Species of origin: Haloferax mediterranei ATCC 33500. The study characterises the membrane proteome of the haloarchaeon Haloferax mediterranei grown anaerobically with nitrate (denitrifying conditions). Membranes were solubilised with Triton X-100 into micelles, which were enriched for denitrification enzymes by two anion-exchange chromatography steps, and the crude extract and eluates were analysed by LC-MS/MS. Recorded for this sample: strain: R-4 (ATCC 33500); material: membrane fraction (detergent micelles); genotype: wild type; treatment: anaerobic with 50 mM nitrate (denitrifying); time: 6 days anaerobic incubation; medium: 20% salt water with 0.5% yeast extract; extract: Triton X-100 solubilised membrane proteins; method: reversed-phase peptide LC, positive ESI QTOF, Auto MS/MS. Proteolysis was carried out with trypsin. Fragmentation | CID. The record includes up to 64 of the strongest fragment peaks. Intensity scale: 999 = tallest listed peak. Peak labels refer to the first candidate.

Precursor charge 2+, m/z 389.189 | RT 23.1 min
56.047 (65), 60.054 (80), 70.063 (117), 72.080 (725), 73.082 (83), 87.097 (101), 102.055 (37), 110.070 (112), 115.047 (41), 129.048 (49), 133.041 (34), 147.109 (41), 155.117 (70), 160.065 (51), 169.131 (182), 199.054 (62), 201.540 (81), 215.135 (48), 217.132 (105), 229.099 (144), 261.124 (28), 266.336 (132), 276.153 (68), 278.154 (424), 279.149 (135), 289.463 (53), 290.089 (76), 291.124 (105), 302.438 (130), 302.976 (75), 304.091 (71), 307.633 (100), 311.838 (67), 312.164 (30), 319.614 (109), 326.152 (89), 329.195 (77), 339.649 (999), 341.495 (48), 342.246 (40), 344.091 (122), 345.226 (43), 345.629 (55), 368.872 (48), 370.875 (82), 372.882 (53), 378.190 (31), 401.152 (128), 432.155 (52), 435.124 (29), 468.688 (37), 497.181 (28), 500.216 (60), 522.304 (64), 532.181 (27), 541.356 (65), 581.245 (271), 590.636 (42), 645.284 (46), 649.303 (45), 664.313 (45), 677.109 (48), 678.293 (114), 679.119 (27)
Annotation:
278.154 y2 +MK
581.245 y5 +MGD
291.124 y5++
678.293 y6 +P
339.649 y6++
500.216 b5
261.124 y2-NH3
169.131 a2
229.099 internal PM
70.063 Imm-P
72.080 Imm-V
73.082 Imm-V 13C
Top candidate: VPMGDMK, 0.55 / another sequence or form, 0.45
Neutral mass: 776.363 Da